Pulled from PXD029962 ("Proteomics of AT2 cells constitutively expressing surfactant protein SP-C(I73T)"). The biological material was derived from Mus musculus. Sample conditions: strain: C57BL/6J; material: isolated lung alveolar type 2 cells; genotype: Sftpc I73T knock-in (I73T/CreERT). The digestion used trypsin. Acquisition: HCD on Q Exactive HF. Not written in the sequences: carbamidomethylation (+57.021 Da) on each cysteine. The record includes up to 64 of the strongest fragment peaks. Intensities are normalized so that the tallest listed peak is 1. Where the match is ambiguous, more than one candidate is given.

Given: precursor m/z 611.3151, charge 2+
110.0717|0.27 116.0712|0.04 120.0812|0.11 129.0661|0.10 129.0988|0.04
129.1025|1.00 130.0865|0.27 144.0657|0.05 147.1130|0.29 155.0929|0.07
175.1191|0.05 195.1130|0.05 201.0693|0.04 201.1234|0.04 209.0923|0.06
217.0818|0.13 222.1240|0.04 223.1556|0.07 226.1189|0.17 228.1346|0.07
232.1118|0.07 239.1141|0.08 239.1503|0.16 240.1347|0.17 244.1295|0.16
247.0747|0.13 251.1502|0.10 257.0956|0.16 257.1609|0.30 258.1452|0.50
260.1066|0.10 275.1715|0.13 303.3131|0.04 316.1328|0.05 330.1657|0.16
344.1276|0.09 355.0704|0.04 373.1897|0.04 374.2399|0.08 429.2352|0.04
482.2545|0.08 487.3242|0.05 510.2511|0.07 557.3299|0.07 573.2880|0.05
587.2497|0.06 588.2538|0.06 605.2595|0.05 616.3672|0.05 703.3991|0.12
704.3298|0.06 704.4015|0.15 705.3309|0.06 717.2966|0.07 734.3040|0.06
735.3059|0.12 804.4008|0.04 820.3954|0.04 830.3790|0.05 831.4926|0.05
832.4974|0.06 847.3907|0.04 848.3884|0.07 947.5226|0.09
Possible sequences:
  (+43.01)-TMDKSELVQK: 90%
Modified residues: carbamylation on the N-terminus
Formula: C50H88N14O19S
Precursor mass error: +7.0 ppm
Bonds covered: 7 of 9
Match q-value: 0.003
Protein match: 14-3-3 protein beta/alpha (Ywhab, Q9CQV8)
Peak identities: {"y1-H2O+": 129.1025, "y2-NH3+": 258.1452, "y2-H2O+": 257.1609, "y1+": 147.1130, "y1-NH3+": 130.0865, "int. SEL": 330.1657, "y2+": 275.1715, "y6+": 703.3991, "y3+": 374.2399, "b7+": 848.3884, "y7+": 831.4926, "y4+": 487.3242, "y5+": 616.3672, "b7-H2O+": 830.3790, "int. SELV": 429.2352}